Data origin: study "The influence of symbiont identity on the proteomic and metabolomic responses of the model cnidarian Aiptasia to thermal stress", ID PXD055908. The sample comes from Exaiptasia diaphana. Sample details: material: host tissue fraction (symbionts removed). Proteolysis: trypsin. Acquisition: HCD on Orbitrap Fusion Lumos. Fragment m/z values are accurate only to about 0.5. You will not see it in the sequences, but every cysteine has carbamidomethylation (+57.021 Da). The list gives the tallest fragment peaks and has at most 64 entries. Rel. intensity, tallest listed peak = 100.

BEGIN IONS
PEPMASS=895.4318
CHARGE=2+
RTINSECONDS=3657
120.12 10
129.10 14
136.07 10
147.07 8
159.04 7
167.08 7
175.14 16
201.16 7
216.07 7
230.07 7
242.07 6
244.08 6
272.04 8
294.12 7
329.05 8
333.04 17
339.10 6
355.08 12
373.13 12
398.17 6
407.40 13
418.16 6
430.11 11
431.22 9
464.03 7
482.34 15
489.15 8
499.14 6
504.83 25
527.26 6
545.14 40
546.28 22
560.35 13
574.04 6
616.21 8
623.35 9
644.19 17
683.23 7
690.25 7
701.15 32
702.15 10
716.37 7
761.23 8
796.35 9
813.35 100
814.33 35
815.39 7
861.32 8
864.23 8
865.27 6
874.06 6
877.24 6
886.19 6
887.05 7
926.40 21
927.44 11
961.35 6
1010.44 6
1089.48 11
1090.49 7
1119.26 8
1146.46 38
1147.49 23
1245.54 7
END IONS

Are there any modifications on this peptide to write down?
Modified: yes (cyclisation to pyroglutamate on the N-terminus).

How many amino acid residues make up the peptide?
16 residues.

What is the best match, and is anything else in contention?
1) [Gln->pyro-Glu]-QTCGDVGYIPGLKQDR (very strong)

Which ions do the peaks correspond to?
136.07,Imm-Y
175.14,y1
272.04,y2-H2O
355.08,b3-H2O
373.13,b3
418.16,y3
430.11,b4
464.03,y8²⁺
527.26,b5-H2O
545.14,b5
574.04,y10²⁺
616.21,a6
623.35,y11²⁺
644.19,b6
683.23,b7-H2O
701.15,b7
702.15,b7 M+1
716.37,y6
796.35,y7-NH3
813.35,y7
814.33,y7 M+1
864.23,b8
926.40,y8
927.44,y8 M+1
1089.48,y9
1090.49,y9 M+1
1146.46,y10
1147.49,y10 M+1
1245.54,y11